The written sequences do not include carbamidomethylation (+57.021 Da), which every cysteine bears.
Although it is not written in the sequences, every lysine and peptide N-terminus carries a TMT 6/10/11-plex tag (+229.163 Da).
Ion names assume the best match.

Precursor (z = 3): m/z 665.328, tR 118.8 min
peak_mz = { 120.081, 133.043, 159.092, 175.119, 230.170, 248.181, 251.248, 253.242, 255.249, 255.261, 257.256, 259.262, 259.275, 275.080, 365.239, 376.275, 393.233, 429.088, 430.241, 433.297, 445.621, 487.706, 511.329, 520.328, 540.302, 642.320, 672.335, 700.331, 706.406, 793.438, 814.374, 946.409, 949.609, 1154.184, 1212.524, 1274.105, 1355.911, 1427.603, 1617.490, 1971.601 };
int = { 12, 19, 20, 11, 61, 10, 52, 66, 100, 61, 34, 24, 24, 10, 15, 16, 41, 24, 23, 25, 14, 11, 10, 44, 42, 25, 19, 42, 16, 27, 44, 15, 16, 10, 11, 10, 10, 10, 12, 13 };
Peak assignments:
* 230.170 = tag ion
* 520.328 = y3
* 814.374 = b4
* 540.302 = b2
* 700.331 = b3
* 393.233 = b1
* 793.438 = y5
* 433.297 = y2
* 159.092 = imm(W)
* 672.335 = a3
* 133.043 = imm(C(cam))
* 706.406 = y4
* 376.275 = y1
* 365.239 = a1
* 120.081 = imm(F)
Best match: YFCNCQVSWSGK [99%]
Theoretical neutral mass: 1992.9592 Da; Backbone bonds with an ion: 9 of 11; Protein: Alpha-N-acetylglucosaminidase (A0A3Q2FPF7); Residues: 104-115; Protein's organism: Cyprinodon variegatus; Measured neutral mass: 1992.962 Da

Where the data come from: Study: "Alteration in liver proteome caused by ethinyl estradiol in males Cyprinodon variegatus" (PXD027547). Taxon: Cyprinodon variegatus. Protein cleavage by trypsin. The peptides were measured on LTQ Orbitrap Elite.